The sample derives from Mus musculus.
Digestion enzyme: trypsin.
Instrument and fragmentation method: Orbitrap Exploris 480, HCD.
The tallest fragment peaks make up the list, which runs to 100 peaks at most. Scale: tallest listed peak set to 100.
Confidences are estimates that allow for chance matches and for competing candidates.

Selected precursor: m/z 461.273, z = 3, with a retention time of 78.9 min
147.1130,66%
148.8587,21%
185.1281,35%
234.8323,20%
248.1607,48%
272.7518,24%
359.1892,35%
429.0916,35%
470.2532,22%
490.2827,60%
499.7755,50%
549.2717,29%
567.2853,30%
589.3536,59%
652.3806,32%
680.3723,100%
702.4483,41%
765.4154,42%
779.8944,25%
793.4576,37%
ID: ERPPSLLVIETK, probability 99%
Molecular formula: C62H108N16O19; Explained intensity: 66%; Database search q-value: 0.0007; Source protein: U2 snRNP-associated SURP motif-containing protein (U2surp, Q6NV83); Protein's organism: Mus musculus; Neutral mass: 1380.797 Da; Specificity: one end was not made by the enzyme; Order not fixed by the main ion series: E1-S5, I9-E10
Marked peaks: [(147.1130, "y(1)"), (248.1607, "y(2)"), (490.2827, "y(4)"), (589.3536, "y(5)"), (702.4483, "y(6)"), (567.2853, "b(5)"), (680.3723, "b(6)"), (793.4576, "b(7)"), (359.1892, "y(3)-H2O"), (549.2717, "b(5)-H2O"), (652.3806, "a(6)")]